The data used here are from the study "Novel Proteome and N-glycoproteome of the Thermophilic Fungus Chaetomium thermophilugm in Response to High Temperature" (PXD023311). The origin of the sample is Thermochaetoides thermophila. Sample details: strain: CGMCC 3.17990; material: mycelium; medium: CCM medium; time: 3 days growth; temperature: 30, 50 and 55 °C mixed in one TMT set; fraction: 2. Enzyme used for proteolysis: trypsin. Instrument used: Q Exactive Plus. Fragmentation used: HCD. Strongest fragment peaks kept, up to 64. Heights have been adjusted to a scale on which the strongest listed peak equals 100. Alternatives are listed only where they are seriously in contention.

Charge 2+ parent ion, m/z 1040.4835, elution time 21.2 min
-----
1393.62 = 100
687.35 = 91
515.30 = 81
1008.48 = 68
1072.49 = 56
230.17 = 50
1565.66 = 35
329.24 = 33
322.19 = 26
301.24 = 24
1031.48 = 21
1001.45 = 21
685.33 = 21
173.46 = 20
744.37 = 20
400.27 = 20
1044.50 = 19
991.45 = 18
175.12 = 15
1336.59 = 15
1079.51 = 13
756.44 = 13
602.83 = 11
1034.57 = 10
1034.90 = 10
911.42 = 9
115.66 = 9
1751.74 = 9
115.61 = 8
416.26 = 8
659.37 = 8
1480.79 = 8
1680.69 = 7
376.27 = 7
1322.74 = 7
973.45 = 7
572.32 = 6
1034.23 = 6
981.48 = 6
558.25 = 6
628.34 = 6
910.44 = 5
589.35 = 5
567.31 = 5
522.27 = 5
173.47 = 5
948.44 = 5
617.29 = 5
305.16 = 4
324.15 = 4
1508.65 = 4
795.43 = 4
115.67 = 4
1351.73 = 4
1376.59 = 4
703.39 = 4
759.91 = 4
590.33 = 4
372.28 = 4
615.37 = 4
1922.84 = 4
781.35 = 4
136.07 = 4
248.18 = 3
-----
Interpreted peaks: {"175.12": "y1", "322.19": "y2", "522.27": "y4", "685.33": "y5", "911.42": "y7", "1008.48": "y8", "1079.51": "y9", "1336.59": "y11", "1393.62": "y12", "1508.65": "y13", "1565.66": "y14", "1680.69": "y15", "1751.74": "y16", "329.24": "b1", "400.27": "b2", "515.30": "b3", "572.32": "b4", "687.35": "b5", "744.37": "b6", "1001.45": "b8", "1072.49": "b9", "305.16": "y2-NH3", "991.45": "y8-NH3", "1376.59": "y12-NH3", "301.24": "a1", "372.28": "a2", "973.45": "a8", "1044.50": "a9", "1031.48": "parent-H2O(2+)", "324.15": "int PPE", "558.25": "int PPEYA", "136.07": "immonium Y", "230.17": "cleaved tag"}
Plausible peptides:
* [+229.1629]-VAN[+0.9840]GDGPC[+57.0215]APPEYAEFR, near certain, 99%
Molecular formula: C88[13C]4H135N22[15N]O30S; Calculated monoisotopic mass: 2078.9570 Da; Share of listed intensity explained: 80%; Bond coverage: 13 of 16; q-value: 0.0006; Species: Chaetomium thermophilum; Neutral mass: 2078.952 Da